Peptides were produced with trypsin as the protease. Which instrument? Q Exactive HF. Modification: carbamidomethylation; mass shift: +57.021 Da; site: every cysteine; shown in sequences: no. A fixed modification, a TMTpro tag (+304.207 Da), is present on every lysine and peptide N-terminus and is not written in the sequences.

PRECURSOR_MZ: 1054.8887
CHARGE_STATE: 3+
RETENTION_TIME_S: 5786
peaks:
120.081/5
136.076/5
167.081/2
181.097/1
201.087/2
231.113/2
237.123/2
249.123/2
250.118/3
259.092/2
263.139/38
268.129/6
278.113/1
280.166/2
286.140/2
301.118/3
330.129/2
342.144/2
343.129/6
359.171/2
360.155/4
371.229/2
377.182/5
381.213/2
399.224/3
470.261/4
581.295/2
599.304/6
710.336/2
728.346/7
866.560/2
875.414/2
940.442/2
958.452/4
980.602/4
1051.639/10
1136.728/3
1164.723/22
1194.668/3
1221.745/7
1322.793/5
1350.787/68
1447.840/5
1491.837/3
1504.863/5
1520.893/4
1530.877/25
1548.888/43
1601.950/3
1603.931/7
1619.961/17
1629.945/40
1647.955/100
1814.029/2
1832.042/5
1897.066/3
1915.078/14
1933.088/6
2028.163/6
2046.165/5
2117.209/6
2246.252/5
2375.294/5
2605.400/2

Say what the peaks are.
  1647.955 b10
  1350.787 b7
  1548.888 b9
  1629.945 b10-H2O
  263.139 y2
  1530.877 b9-H2O
  1164.723 b5
  1619.961 a10
  1915.078 b13-H2O
  1051.639 b4
  1221.745 b6
  599.304 internal PSTLAE
  1933.088 b13
  2028.163 b14-H2O
  2117.209 b15
  268.129 internal PST-H2O
  120.081 F immonium
  1322.793 a7
  377.182 y3
  2246.252 b16
  1832.042 b12
  2046.165 b14
  136.076 Y immonium
  1447.840 b8
  2375.294 b17
  470.261 internal PSTLA
  360.155 y3-NH3
  1520.893 a9
  980.602 b3
  399.224 internal PSTL
  250.118 internal YN-CO
  1136.728 a5
  286.140 internal PST
  259.092 internal EE
  201.087 internal AE
  249.123 internal FT
  2605.400 b19-H2O
  359.171 y3-H2O
  330.129 internal AEE
  1814.029 b12-H2O
  866.560 b2
  231.113 internal FT-H2O
  278.113 internal YN

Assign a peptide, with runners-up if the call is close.
EKNAIGEPTVPSTLAEEFTYNPF - 99%

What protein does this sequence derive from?
Hydroxyacylglutathione hydrolase, mitochondrial (Hagh, O35952), residues 251 to 273.